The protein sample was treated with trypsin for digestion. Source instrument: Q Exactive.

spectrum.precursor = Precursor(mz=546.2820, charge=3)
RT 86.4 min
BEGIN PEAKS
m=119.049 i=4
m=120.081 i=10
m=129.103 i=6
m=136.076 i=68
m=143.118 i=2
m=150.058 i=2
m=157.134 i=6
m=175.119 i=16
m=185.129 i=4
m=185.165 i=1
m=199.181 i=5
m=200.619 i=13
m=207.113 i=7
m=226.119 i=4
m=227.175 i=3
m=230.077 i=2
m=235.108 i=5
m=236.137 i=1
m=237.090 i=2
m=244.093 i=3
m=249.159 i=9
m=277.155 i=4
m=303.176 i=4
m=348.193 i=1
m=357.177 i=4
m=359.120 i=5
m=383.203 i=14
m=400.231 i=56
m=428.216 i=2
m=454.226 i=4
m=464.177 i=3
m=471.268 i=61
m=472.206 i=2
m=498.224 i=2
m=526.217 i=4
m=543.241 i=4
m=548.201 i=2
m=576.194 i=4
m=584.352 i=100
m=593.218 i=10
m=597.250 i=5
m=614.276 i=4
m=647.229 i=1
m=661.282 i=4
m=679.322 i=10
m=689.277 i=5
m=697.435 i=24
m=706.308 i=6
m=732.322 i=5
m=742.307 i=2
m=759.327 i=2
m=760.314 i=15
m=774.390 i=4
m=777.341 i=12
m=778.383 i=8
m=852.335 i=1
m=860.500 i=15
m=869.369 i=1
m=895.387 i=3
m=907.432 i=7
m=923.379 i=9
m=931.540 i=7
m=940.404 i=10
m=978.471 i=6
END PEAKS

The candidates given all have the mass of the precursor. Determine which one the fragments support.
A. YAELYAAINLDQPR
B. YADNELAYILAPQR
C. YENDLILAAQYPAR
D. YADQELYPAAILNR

The answer is YADNELAYILAPQR, option B. Match counts for b and y ions: 4 for A, 16 for B, 1 for C and 2 for D.

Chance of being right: 0.99
Peak assignments: y1 at 175.119, y2 at 303.176, y3 at 400.231, y3^2 at 200.619, y4 at 471.268, y4^2 at 236.137, y5 at 584.352, y6 at 697.435, y7 at 860.500, y8 at 931.540, b2 at 235.108, b4 at 464.177, b5 at 593.218, b6 at 706.308, b7 at 777.341, b8 at 940.404, y3-17 at 383.203, b5-17 at 576.194, b6-17 at 689.277, b7-18 at 759.327, b7-17 at 760.314, b8-17 at 923.379, a2 at 207.113, internal LA-28 at 157.134, internal LA at 185.129, internal IL-28 at 199.181, internal PQ at 226.119, internal IL at 227.175, internal DN at 230.077, internal NE at 244.093, internal YI-28 at 249.159, internal YI at 277.155, internal LAY at 348.193, internal NEL at 357.177, internal DNE at 359.120, internal NELA at 428.216, internal DNEL at 472.206, imm Y at 136.076